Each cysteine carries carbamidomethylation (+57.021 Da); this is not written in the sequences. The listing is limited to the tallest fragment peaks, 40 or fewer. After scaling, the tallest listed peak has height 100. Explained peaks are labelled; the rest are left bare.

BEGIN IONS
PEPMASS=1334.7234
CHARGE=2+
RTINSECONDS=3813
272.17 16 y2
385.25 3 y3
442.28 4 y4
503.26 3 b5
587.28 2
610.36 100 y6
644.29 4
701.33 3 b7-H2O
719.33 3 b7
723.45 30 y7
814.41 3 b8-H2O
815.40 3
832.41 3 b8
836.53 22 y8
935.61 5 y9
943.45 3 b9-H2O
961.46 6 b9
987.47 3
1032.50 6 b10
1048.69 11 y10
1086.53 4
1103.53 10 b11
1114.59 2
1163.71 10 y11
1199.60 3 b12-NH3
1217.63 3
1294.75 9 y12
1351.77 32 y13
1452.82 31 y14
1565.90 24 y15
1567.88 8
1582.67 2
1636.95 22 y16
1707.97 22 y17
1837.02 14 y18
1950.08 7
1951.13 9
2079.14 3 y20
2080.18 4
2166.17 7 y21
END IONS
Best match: GFLGQSELEAALTGMDLVIIPAGIPR
How sure: very strong
Calculated mass: 2667.4306 Da
Cleavages seen: 19 of 25
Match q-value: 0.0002
Measured neutral mass: 2667.432 Da
Order not shown by the fragments: G1-Q5, P21-A22, P25-R26

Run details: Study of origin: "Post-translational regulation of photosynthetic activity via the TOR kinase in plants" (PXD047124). In terms of species, the sample is from Nicotiana benthamiana. The sample: material: leaf; treatment: AZD-8055 (TOR inhibitor); dose: 10 µM. Protein digestion was performed with trypsin. MS/MS on Q Exactive, fragmentation by HCD.